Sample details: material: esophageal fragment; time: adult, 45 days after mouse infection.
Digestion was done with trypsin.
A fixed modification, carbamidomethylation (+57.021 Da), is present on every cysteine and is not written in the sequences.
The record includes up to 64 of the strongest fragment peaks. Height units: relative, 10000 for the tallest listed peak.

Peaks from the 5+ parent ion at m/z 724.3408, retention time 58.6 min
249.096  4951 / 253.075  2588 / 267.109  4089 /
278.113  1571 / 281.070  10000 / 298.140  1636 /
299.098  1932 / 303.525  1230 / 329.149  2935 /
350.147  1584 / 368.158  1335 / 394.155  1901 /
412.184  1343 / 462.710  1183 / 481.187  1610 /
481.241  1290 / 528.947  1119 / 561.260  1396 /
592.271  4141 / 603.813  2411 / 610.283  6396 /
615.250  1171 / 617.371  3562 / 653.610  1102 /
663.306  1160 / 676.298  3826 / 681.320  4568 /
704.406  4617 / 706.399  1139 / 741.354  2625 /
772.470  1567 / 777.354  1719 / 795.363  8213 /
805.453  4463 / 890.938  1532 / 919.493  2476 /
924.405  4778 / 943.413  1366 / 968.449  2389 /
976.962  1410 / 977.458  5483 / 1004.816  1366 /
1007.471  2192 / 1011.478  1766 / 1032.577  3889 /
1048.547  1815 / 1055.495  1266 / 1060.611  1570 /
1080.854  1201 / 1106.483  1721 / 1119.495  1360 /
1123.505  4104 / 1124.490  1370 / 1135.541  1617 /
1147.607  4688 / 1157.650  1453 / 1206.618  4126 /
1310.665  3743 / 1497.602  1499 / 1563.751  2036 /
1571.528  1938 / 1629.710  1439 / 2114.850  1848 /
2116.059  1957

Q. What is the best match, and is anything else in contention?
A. EHTLEANEQAINDSLGDAFDHYDLNTSSLNKR
P(correct): 99%

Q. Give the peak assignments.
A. b2-H2O = 249.10, b2 = 267.11, b3-H2O = 350.15, b3 = 368.16, b8++ = 462.71, b4 = 481.24, b5-H2O = 592.27, b5 = 610.28, y5 = 617.37, b6-H2O = 663.31, b6 = 681.32, y6 = 704.41, b7-H2O = 777.35, b7 = 795.36, y7 = 805.45, y15++ = 890.94, y8 = 919.49, b8 = 924.41, y17-NH3++ = 968.45, y17++ = 976.96, y9 = 1032.58, b10-NH3 = 1106.48, b10 = 1123.51, y10 = 1147.61, y11 = 1310.67

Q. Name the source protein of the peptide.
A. ZU5 domain-containing protein (A0A5K4FFN6), residues 1355 to 1386; it is shared, with other genes numbering 2.

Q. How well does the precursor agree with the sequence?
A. Error in ppm: +0.3 (calculated m/z 724.3406).